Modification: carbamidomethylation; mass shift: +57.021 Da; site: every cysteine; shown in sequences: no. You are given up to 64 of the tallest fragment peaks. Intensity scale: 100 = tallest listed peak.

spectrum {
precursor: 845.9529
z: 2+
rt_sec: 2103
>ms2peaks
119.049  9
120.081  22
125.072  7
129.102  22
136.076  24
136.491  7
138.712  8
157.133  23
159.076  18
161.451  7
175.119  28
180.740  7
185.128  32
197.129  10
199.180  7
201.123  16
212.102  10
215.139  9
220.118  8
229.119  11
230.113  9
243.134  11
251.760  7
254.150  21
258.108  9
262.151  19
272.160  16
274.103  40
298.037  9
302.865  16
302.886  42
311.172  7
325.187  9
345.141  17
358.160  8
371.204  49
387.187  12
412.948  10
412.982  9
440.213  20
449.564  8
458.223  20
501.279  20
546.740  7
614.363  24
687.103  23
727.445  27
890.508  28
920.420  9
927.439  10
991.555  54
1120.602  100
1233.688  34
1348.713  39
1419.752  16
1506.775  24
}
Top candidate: LASADIETYLLE(-h2o)KSR
Chance of being right: 55%
Not ruled out: other 45%
Neutral mass: 1689.891 Da
Peaks accounted for: 136.076 = imm(Y) | 157.133 = a2 | 159.076 = internal-AS | 175.119 = y1 | 185.128 = b2 | 201.123 = internal-DI-CO | 212.102 = internal-ASA-H2O | 215.139 = internal-IE-CO | 229.119 = internal-DI | 230.113 = internal-ASA | 243.134 = internal-IE | 254.150 = b3-H2O | 262.151 = y2 | 272.160 = b3 | 274.103 = internal-SAD | 325.187 = b4-H2O | 345.141 = internal-ASAD | 358.160 = internal-DIE | 387.187 = internal-SADI | 440.213 = b5-H2O | 458.223 = b5 | 501.279 = y4 | 614.363 = y5 | 727.445 = y6 | 890.508 = y7 | 991.555 = y8 | 1120.602 = y9 | 1233.688 = y10 | 1348.713 = y11 | 1419.752 = y12 | 1506.775 = y13

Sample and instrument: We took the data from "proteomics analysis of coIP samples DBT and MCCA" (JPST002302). Source species: Mus musculus. Recorded for this sample: genotype: wild type; treatment: IgG control pull-down. The peptides come from proteins digested with trypsin. Run on Q Exactive, fragmented with HCD.